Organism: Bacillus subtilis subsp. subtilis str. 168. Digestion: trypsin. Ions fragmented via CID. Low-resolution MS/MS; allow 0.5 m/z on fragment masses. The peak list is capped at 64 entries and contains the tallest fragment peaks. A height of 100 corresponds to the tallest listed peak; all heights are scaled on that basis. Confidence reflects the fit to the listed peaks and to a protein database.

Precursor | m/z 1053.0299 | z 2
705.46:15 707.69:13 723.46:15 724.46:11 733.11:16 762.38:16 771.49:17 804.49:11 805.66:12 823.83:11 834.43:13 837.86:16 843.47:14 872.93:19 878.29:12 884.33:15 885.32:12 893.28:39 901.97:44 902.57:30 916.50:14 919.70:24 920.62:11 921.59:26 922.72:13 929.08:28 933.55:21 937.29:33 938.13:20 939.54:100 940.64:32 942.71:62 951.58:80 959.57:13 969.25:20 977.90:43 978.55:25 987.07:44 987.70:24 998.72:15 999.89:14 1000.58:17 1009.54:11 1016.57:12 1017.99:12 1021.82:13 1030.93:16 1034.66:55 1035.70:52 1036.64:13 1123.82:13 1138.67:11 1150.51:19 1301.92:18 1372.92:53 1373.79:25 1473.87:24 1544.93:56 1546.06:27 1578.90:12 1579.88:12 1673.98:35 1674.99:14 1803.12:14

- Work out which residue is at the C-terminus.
  It is asparagine (N).

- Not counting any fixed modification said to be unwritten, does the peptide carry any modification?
  No reportable modification.

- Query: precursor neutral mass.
  2104.045 Da, obtained as 2 × (m/z − 1.00728).

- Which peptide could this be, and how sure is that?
  VNEPTSLIQRYATAEEVAN (near certain)

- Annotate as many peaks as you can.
  804.49 y8, 1123.82 y10, 1138.67 b10, 1301.92 b11, 1372.92 b12, 1473.87 b13, 1544.93 b14, 1673.98 b15, 1803.12 b16, 901.97 b16^2, 951.58 b17^2, 987.07 b18^2, 723.46 b7-18, 1373.79 b12 13C, 1546.06 b14 13C, 1674.99 b15 13C

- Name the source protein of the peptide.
  Uncharacterized oxidoreductase YvrD (yvrD, O34782), residues 217 to 235.